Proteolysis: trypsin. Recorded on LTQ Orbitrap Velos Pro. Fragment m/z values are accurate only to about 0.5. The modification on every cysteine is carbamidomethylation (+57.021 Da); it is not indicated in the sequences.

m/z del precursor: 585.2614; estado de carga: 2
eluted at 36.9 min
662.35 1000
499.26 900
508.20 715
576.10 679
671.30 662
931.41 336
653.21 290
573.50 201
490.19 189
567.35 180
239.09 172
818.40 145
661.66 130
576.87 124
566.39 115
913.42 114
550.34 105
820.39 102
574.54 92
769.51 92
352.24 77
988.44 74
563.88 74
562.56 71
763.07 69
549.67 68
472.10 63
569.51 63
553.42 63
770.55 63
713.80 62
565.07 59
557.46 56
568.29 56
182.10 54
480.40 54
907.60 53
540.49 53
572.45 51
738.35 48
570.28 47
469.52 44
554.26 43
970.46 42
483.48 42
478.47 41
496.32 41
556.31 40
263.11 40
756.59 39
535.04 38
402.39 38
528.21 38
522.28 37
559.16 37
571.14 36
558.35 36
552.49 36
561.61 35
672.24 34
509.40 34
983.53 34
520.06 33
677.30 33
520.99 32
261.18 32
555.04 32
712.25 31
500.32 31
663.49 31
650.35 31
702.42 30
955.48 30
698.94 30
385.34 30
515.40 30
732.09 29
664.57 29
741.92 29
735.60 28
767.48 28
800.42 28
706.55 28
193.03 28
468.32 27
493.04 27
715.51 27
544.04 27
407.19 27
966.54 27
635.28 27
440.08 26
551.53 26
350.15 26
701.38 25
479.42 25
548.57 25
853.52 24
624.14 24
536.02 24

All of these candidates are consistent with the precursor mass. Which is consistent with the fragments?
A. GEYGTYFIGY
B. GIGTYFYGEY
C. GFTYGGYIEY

Option A: GEYGTYFIGY.

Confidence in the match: almost certain
Fragment annotation: {"y5": 662.35, "y4": 499.26, "b5": 508.20, "precursor-18^2": 576.10, "b6": 671.30, "b8": 931.41, "b6-18": 653.21, "b5-18": 490.19, "y2": 239.09, "b7": 818.40, "b8-18": 913.42, "y7": 820.39, "y3": 352.24, "b9": 988.44, "y1": 182.10, "b9-18": 970.46, "b6 isotope": 672.24, "b5 isotope": 509.40, "y8": 983.53, "y4 isotope": 500.32, "y5 isotope": 663.49, "b7-18": 800.42, "b4": 407.19, "b3": 350.15}